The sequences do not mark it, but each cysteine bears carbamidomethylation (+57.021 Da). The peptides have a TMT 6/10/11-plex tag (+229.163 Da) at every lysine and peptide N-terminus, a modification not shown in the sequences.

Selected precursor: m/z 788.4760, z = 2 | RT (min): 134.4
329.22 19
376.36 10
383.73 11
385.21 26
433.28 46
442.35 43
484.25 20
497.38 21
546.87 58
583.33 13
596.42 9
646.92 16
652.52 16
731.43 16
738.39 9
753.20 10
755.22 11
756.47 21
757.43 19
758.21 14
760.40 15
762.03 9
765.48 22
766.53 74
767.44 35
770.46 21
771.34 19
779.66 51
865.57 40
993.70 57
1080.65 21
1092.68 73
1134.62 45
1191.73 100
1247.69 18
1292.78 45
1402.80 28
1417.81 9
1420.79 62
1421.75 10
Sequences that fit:
* VLPLNVQVVTQH [near certain, 99%]
Modifications: only the fixed ones | Chemical formula: C69[13C]4H123N18[15N]O19 | Mass error: +1.7 ppm | Explained intensity: 67% | Cleavages seen: 10 of 11 | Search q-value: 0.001 | Species: Homo sapiens | Measured neutral mass: 1574.937 Da | Peptide ends: one end was not made by the enzyme
Annotated peaks: 329.22 = b1; 385.21 = y3; 442.35 = b2; 484.25 = y4; 583.33 = y5; 652.52 = b4; 766.53 = b5; 767.44 = b5 13C; 779.66 = parent-H2O²⁺; 865.57 = b6; 993.70 = b7; 1092.68 = b8; 1134.62 = y10; 1191.73 = b9; 1247.69 = y11; 1292.78 = b10; 1402.80 = b11-H2O; 1420.79 = b11; 1421.75 = b11 13C

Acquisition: Origin (species): Homo sapiens. The peptides come from proteins digested with trypsin. MS instrument: Orbitrap Fusion Lumos | fragmentation: CID. Fragments were measured at unit resolution, so match them within 0.5 m/z.